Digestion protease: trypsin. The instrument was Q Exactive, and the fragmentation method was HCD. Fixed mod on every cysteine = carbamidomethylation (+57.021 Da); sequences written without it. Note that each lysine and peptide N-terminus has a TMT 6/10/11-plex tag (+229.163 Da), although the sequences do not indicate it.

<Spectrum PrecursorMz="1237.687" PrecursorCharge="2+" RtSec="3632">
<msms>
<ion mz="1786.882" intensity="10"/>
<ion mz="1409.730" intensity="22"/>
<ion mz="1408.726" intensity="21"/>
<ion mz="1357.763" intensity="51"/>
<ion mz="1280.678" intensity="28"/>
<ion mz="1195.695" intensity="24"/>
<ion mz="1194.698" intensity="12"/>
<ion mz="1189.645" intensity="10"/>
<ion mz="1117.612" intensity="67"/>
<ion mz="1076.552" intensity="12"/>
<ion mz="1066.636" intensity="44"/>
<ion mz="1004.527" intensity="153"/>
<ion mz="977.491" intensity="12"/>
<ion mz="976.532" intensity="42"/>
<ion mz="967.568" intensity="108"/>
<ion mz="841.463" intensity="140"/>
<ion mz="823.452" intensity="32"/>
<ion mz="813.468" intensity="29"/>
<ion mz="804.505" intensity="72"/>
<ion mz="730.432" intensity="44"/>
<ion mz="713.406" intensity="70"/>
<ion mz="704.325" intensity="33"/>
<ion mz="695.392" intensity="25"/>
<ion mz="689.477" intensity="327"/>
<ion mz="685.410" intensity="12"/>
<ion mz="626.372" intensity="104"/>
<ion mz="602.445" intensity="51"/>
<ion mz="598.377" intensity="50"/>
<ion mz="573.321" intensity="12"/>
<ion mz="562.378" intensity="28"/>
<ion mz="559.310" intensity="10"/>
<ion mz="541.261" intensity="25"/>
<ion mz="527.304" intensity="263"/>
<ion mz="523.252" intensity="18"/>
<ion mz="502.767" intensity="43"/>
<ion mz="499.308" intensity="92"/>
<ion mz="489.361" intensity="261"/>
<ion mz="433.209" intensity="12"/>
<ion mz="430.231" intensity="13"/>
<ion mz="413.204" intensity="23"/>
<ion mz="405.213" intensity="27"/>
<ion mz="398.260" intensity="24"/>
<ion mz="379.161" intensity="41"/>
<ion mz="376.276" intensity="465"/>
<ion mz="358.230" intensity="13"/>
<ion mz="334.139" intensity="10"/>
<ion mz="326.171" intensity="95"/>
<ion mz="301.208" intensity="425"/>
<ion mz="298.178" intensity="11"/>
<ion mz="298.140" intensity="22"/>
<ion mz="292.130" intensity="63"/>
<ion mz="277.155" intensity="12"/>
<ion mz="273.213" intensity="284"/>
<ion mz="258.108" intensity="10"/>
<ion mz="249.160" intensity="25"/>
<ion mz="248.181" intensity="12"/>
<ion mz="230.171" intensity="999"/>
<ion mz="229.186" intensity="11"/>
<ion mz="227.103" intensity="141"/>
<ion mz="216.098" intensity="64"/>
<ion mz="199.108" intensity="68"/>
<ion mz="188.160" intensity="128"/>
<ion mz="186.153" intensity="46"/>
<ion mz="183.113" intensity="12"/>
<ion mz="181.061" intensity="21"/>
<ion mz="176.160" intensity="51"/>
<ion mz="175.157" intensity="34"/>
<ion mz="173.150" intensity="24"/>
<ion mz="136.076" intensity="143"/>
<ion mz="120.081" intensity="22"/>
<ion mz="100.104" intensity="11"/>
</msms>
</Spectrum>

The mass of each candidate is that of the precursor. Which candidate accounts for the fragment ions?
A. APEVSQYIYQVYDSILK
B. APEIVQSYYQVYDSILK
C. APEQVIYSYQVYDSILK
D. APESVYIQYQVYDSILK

The answer is A. Counting the matched b and y ions gives 19 for A, 15 for B, 15 for C and 16 for D.

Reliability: 0.99
Fragment assignments: imm. Y 136.076, PE-CO internal 199.108, SQ internal 216.098, PE internal 227.103, cleaved tag 230.171, YI-CO internal 249.160, a1 273.213, YI internal 277.155, QY internal 292.130, b1 301.208, PEV internal 326.171, y1 376.276, SQY internal 379.161, b2 398.260, QYI internal 405.213, PEVS internal 413.204, y2 489.361, a3 499.308, b3 527.304, PEVSQ internal 541.261, a4 598.377, y3 602.445, b4 626.372, a5 685.410, y4 689.477, b5-H2O 695.392, PEVSQY internal 704.325, b5 713.406, y5 804.505, a6 813.468, b6-H2O 823.452, b6 841.463, y6 967.568, a7 976.532, b7 1004.527, y7 1066.636, b8 1117.612, y8 1194.698, b9 1280.678, y9 1357.763, b10 1408.726, b10+i 1409.730